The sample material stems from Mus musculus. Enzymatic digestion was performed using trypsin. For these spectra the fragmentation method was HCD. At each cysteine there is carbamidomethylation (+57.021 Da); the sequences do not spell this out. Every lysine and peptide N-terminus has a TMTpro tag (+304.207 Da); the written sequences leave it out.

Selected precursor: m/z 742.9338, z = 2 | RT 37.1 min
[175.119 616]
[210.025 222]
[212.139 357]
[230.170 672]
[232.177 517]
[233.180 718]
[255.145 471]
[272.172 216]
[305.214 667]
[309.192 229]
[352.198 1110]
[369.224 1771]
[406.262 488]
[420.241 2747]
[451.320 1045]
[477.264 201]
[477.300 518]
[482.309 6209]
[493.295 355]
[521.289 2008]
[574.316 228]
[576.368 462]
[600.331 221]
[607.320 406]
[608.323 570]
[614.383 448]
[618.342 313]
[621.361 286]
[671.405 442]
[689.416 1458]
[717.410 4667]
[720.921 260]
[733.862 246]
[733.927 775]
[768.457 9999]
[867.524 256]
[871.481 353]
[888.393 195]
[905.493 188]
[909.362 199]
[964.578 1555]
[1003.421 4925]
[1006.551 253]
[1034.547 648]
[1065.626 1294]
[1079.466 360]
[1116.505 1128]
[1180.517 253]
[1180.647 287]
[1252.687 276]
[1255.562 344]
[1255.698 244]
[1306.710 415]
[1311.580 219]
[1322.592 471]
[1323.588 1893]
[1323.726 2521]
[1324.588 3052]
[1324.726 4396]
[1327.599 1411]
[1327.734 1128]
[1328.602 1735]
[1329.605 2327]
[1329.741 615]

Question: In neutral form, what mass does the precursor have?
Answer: Computed: 1483.853 Da. Method: (m/z − 1.00728) × 2.

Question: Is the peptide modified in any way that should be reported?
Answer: None.

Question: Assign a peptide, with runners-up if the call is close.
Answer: {"DTPVPGYK": 0.99}

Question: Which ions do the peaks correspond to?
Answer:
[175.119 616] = ?
[210.025 222] = ?
[212.139 357] = ?
[230.170 672] = ?
[232.177 517] = ?
[233.180 718] = ?
[255.145 471] = ?
[272.172 216] = ?
[305.214 667] = whole tag
[309.192 229] = ?
[352.198 1110] = ?
[369.224 1771] = ?
[406.262 488] = ?
[420.241 2747] = b1
[451.320 1045] = y1
[477.264 201] = ?
[477.300 518] = ?
[482.309 6209] = ?
[493.295 355] = a2
[521.289 2008] = b2
[574.316 228] = ?
[576.368 462] = ?
[600.331 221] = b3-H2O
[607.320 406] = ?
[608.323 570] = ?
[614.383 448] = y2
[618.342 313] = b3
[621.361 286] = ?
[671.405 442] = y3
[689.416 1458] = a4
[717.410 4667] = b4
[720.921 260] = ?
[733.862 246] = ?
[733.927 775] = prec-H2O++
[768.457 9999] = y4
[867.524 256] = y5
[871.481 353] = b6
[888.393 195] = ?
[905.493 188] = ?
[909.362 199] = ?
[964.578 1555] = y6
[1003.421 4925] = ?
[1006.551 253] = a7
[1034.547 648] = b7
[1065.626 1294] = y7
[1079.466 360] = ?
[1116.505 1128] = ?
[1180.517 253] = ?
[1180.647 287] = ?
[1252.687 276] = ?
[1255.562 344] = ?
[1255.698 244] = ?
[1306.710 415] = ?
[1311.580 219] = ?
[1322.592 471] = ?
[1323.588 1893] = ?
[1323.726 2521] = ?
[1324.588 3052] = ?
[1324.726 4396] = ?
[1327.599 1411] = ?
[1327.734 1128] = ?
[1328.602 1735] = ?
[1329.605 2327] = ?
[1329.741 615] = ?

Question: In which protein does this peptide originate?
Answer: Glycogen phosphorylase, brain form (Pygb, Q8CI94), residues 228 to 235.